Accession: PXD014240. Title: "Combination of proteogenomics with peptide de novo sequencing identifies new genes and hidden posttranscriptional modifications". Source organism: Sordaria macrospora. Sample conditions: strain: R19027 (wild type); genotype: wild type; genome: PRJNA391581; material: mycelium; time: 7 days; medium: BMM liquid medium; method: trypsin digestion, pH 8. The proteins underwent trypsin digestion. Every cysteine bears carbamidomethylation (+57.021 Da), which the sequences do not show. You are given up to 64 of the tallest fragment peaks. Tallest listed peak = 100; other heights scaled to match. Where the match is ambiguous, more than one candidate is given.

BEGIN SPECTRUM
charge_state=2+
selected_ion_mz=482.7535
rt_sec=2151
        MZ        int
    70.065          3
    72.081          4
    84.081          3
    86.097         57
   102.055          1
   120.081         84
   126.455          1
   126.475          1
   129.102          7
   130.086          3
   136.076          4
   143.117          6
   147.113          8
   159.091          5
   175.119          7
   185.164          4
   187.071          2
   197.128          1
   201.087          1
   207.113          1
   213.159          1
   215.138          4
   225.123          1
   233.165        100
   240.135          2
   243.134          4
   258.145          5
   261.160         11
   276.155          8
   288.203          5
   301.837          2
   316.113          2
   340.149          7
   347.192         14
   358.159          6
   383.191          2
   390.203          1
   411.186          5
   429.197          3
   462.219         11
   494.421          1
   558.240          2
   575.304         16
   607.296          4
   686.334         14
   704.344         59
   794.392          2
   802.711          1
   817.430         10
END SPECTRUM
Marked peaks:
imm K-NH3: 84.081
imm L/I: 86.097
imm E: 102.055
imm F: 120.081
y(1)-H2O: 129.102
y(1)-NH3: 130.086
y(1): 147.113
internal-DA: 187.071
internal-AE: 201.087
internal-IE-CO: 215.138
internal-IE-H2O: 225.123
a(2): 233.165
internal-IE: 243.134
y(2)-H2O: 258.145
b(2): 261.160
y(2): 276.155
internal-DAE: 316.113
internal-ELD-H2O: 340.149
y(3): 347.192
internal-ELD: 358.159
b(3): 390.203
internal-ELDA: 429.197
y(4): 462.219
y(5): 575.304
y(6)-H2O: 686.334
y(6): 704.344
y(7): 817.430
ID: FIELDAEK (prob. 0.99)
Molecular formula: C44H69N9O15 | Theoretical neutral mass: 963.4913 Da | Mass error: +1.2 ppm | Intensity explained: 87% | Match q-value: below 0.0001 | Protein: Methyltransferase type 11 domain-containing protein (SMACR_04457, A0A8S9A1M8) | Location: 170-177 | Taxon: Sordaria macrospora | Neutral mass: 963.492 Da